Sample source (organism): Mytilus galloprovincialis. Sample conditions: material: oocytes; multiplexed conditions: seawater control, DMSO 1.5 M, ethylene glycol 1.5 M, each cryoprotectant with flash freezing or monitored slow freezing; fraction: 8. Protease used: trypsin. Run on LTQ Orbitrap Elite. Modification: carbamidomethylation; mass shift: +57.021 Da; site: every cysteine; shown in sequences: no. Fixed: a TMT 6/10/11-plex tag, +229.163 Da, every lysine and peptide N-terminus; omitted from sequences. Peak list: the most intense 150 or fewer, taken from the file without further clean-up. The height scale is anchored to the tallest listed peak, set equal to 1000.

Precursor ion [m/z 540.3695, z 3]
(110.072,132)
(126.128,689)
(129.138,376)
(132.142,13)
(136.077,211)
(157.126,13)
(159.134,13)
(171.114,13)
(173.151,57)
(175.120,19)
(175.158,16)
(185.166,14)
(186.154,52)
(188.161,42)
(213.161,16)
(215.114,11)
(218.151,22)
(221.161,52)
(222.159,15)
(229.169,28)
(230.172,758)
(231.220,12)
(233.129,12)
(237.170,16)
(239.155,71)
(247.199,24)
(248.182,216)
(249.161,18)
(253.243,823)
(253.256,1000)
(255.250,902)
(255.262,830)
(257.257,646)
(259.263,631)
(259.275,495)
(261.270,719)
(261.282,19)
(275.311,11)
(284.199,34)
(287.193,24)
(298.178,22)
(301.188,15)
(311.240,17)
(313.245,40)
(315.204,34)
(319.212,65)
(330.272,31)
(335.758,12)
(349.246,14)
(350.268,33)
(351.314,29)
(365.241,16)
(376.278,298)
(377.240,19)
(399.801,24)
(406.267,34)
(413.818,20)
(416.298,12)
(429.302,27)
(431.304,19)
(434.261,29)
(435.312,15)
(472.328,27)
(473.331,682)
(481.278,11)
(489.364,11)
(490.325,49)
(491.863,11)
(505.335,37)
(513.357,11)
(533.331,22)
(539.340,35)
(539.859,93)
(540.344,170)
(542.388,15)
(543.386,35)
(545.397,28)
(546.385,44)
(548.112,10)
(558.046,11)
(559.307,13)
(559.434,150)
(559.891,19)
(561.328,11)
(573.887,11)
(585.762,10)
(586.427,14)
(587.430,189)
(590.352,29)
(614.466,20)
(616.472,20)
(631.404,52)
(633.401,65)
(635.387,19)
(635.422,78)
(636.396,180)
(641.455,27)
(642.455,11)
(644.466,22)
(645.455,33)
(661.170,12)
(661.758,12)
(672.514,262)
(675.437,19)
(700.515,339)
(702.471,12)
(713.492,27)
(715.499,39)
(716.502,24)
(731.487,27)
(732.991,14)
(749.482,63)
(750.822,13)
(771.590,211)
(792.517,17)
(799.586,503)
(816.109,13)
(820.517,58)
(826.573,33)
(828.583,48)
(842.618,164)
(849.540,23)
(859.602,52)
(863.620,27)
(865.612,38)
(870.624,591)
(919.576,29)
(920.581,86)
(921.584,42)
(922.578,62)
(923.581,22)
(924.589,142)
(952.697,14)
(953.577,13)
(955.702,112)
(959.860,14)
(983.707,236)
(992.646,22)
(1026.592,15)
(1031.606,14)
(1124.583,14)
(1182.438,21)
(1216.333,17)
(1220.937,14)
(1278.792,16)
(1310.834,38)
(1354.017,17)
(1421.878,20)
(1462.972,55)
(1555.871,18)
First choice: KLVALYPK (99%)
Modified residues: only the fixed ones; Elemental formula: C70[13C]12H138N13[15N]3O16; Backbone bonds with an ion: 7 of 7; Protein: Transmembrane protein 214 (MGAL_10B007178, A0A8B6EA93); Location: 332-339; Taxon: Mytilus galloprovincialis; Precursor neutral mass: 1618.087 Da; Residues the ladder does not order: none
Labelled peaks: 126.128 tag reporter, 129.138 tag reporter, 136.077 immonium Y, 230.172 intact tag, 237.170 y2++, 284.199 int(LVA), 376.278 y1+, 473.331 y2+, 559.434 a1+, 573.887 b6++, 587.430 b1+, 636.396 y3+, 672.514 a2+, 700.515 b2+, 749.482 y4+, 771.590 a3+, 799.586 b3+, 820.517 y5+, 870.624 b4+, 983.707 b5+